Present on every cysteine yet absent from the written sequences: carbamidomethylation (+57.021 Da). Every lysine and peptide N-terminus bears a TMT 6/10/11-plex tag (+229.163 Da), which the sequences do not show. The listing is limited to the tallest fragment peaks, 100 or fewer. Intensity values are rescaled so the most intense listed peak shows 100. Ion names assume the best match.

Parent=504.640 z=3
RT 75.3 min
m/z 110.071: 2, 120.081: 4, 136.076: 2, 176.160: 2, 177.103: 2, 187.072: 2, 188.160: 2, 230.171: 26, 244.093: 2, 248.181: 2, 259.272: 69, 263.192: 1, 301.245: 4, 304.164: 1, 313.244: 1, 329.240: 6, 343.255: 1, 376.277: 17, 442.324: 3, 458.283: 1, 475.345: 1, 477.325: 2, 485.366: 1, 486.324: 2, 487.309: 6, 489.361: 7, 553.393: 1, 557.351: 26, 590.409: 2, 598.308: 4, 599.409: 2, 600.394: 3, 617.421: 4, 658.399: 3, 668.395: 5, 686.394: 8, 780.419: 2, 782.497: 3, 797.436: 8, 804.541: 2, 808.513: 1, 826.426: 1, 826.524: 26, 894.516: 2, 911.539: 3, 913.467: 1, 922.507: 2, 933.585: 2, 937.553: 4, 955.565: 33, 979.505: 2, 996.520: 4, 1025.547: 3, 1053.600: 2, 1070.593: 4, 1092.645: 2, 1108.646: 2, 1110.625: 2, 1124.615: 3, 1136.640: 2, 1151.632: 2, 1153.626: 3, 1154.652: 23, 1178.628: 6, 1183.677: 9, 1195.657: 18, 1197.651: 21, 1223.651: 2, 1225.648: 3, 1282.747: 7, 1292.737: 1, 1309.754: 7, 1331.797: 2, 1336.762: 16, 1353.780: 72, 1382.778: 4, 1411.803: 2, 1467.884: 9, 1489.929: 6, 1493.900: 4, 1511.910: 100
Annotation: 376.277 is y1, 477.325 is y2, 590.409 is y3, 804.541 is y5, 955.565 is y6, 1070.593 is y7, 1183.677 is y8, 329.240 is b1, 442.324 is b2, 557.351 is b3, 922.507 is b6, 1136.640 is b8, 937.553 is y6-H2O, 301.245 is a1, 894.516 is a6, 1108.646 is a8, 1511.910 is precursor, 230.171 is intact tag
Top hit: VLDELTLTK plus a sodium ion in place of a proton (+21.982 Da), site not determined
Match confidence: highly likely, 90%
Other contenders: none in contention
Protein's organism: Homo sapiens

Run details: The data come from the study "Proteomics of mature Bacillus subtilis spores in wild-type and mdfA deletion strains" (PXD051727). The sample was obtained from Bacillus subtilis PY79. The sample: strain: PY79; material: mature spores; extract: high pH reversed-phase peptide fraction; fraction: 4. Protein cleavage by trypsin. Measured on Orbitrap Fusion.